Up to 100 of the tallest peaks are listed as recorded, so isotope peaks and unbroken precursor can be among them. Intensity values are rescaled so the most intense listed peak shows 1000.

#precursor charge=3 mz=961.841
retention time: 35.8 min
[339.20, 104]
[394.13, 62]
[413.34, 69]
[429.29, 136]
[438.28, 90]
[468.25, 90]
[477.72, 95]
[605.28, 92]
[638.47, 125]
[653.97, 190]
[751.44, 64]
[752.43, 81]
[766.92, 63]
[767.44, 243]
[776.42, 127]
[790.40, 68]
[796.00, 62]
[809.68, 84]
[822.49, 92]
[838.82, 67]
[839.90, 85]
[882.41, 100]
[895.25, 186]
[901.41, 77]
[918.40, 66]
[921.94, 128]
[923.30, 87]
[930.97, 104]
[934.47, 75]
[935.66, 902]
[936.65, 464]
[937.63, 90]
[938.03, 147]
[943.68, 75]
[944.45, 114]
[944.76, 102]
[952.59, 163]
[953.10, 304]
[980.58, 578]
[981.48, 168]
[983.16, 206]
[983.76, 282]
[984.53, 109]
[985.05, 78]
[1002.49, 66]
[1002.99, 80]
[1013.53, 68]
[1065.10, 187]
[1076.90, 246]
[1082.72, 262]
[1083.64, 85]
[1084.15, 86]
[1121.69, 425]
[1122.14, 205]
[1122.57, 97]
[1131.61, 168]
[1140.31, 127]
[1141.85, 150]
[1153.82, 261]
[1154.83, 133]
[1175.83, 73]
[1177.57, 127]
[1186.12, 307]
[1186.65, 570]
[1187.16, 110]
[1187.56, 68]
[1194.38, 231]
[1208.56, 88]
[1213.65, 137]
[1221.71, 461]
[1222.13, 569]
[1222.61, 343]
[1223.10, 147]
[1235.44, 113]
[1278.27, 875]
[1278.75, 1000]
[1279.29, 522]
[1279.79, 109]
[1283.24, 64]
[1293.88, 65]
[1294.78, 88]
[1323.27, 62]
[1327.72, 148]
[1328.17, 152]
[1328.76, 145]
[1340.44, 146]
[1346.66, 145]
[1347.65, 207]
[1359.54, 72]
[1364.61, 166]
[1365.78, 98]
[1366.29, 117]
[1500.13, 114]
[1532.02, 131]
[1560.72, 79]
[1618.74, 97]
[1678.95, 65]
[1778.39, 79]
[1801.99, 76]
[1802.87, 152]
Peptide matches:
- (pyro)-QQLDHFEVPESAPVGIAFPAPIKPGQK, 99%
Molecular formula: C134H203N33O38; Calculated monoisotopic mass: 2882.4967 Da; Intensity explained: 30%; Cleavages seen: 16 of 26; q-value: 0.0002; Protein match: ROK family protein (Blon_0725, B7GPU9); Protein positions: 53-79; Residues whose order the peaks leave open: Q1-Q2, L3-D4, P9-E10, P13-V14, P19-A20, P21-K23, P24-K27
Interpreted peaks: 429.29 = y4, 767.44 = y7, 935.66 = y9, 1082.72 = y10, 1153.82 = y11, 796.00 = y16++, 839.90 = y17++, 1002.49 = y20++, 1140.31 = y22++, 882.41 = y25+++, 468.25 = b4, 605.28 = b5, 752.43 = b6, 980.58 = b8, 1293.88 = b11, 1364.61 = b12, 1560.72 = b14, 809.68 = b15++, 1801.99 = b17, 901.41 = b17++, 895.25 = y18-H2O++, 943.68 = y19-H2O++, 1346.66 = b12-H2O, 1347.65 = b12-NH3, 952.59 = y19++ or a8, 936.65 = y9 isotope, 981.48 = b8 isotope, 1083.64 = y10 isotope, 1154.83 = y11 isotope, 1365.78 = b12 isotope

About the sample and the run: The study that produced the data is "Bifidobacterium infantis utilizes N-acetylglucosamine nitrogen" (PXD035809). The study covers Bifidobacterium longum subsp. infantis and Bifidobacterium longum subsp. infantis ATCC 15697 = JCM 1222 = DSM 20088. Sample details: strain: ATCC 15697 (UMA 272); material: cells; medium: modified MRS with L-cysteine 0.03% only; time: mid-exponential phase. The digest was prepared with trypsin. Tandem mass spectra were obtained on Orbitrap Fusion. Fragment tolerance: 0.5 m/z.